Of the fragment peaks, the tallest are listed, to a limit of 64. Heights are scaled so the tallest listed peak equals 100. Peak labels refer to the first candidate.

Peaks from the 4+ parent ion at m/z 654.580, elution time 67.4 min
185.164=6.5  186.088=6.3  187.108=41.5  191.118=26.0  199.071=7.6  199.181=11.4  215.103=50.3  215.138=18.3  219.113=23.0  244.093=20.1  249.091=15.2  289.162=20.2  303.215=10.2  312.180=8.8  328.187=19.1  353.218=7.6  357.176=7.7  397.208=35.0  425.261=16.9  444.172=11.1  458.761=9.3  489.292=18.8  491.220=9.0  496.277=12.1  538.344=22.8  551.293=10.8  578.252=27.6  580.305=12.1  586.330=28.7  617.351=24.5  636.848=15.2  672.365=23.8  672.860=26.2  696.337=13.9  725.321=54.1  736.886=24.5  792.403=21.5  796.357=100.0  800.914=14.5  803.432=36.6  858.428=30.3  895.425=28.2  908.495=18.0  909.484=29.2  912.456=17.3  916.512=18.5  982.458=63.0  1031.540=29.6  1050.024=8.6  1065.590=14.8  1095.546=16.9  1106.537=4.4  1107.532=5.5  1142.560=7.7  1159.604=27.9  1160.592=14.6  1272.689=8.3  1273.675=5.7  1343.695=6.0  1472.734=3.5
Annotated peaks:
672.860 y11²⁺
912.456 y15²⁺
1050.024 y17²⁺ +FQ
1142.560 y19²⁺ +AN
219.113 b2 +AF
792.403 b7
191.118 a2
Possible peptides:
#1 AFIANFQDNLHSVNRDLNELER [about even]
Probable second peptide in the scan: M(ox)TDQEAIQDLWQWRK [z=3] - b2 249.091, y2 303.215, y3 489.292, y4 617.351, y5 803.432, y6 916.512, y7 1031.540, y8 1159.604, y9 1272.689

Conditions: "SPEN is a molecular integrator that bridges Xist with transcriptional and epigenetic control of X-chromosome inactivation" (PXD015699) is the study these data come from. Species: Mus musculus. Experimental condition: material: nuclear extract; extract: GFP-trap immunoprecipitate. The sample was digested using trypsin. Precursors were fragmented using HCD; instrument: Q Exactive HF-X.